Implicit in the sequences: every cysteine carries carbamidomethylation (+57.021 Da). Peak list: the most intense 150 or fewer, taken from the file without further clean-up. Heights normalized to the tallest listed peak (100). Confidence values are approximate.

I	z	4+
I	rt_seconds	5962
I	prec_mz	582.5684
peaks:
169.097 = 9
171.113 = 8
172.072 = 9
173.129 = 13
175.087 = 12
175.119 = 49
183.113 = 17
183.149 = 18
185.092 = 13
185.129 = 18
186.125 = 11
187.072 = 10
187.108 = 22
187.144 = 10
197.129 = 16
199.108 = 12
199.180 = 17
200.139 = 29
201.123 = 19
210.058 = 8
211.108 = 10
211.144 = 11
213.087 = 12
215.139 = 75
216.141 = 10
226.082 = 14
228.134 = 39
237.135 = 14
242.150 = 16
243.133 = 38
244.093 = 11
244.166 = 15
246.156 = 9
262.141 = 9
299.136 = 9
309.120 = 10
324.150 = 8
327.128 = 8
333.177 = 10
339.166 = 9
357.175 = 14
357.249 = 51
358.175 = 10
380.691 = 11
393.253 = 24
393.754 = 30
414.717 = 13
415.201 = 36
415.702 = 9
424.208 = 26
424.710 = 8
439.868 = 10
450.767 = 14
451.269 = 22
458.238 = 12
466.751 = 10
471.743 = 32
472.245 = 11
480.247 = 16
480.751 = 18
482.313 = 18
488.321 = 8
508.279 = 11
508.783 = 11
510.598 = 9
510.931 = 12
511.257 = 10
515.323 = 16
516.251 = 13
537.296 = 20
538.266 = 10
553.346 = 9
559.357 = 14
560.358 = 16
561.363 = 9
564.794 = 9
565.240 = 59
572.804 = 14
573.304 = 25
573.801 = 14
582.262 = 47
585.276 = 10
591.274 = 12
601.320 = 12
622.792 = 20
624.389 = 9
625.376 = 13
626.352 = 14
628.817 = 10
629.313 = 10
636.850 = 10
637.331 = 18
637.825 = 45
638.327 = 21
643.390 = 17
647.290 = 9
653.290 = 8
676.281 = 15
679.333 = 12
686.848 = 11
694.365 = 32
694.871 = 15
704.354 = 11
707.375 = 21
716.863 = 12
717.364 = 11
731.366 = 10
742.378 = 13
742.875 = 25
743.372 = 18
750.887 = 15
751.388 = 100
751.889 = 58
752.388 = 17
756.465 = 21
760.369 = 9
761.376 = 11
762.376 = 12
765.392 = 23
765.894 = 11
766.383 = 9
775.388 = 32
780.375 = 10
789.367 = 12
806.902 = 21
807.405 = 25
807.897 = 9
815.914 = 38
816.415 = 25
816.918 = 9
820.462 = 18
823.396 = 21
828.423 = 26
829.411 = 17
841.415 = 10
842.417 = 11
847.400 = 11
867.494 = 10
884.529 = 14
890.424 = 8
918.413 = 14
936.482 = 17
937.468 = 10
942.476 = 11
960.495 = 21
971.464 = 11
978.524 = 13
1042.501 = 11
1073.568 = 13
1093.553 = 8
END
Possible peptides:
  VHGSHELSILQNGAQLQGTPIK (99%)
PTMs: none; Error: +2.2 ppm; Order not fixed by the main ion series: V1-H2, G3-E6, N12-G13, G18-T19, P20-K22
Marked peaks:
- 237.135: b(2)+
- 324.150: b(6)++
- 357.249: y(3)+
- 380.691: b(7)++
- 415.201: b(8)-H2O++
- 415.702: b(8)-H2O++ isotope
- 424.208: b(8)++
- 424.710: b(8)++ isotope
- 458.238: b(13)+++
- 471.743: b(9)-H2O++
- 472.245: b(9)-H2O++ isotope
- 480.751: b(9)++
- 515.323: y(5)+
- 537.296: b(10)++
- 601.320: b(11)++
- 625.376: y(6)-H2O+
- 626.352: y(6)-NH3+
- 643.390: y(6)+
- 647.290: b(6)+
- 686.848: b(13)++
- 742.378: b(7)-H2O+
- 756.465: y(7)+
- 760.369: b(7)+
- 829.411: b(8)-H2O+
- 847.400: b(8)+
- 867.494: y(8)-NH3+
- 884.529: y(8)+
- 942.476: b(9)-H2O+
- 960.495: b(9)+
- 1073.568: b(10)+

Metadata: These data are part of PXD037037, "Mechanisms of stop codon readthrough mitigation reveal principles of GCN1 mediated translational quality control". The study's record names Caenorhabditis elegans and Homo sapiens. enzyme=trypsin. Note that the data were acquired on Q Exactive HF with HCD fragmentation.